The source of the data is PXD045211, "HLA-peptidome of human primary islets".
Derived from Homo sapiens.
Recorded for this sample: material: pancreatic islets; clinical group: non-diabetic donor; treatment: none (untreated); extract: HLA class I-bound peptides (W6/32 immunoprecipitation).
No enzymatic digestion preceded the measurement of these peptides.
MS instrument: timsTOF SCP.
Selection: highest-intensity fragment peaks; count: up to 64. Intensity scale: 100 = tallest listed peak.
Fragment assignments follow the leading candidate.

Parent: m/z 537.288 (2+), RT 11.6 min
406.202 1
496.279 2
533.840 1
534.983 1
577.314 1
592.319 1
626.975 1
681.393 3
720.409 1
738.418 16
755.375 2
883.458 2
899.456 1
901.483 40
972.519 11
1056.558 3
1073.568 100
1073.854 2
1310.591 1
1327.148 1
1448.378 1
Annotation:
mz,ion
496.279,y(4)
681.393,y(6) +GK
738.418,y(7) +G
901.483,y(8) +Y
972.519,y(9) +A
720.409,y(7)-H2O
1073.568,precursor
Possible sequences: {"TAYGGKYSVK": "99%"}
Chemical formula: C49H76N12O15; Calculated mass: 1072.5553 Da; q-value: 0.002; Species: Homo sapiens; Neutral mass: 1072.561 Da; Residues whose order the peaks leave open: G5-K6, Y7-K10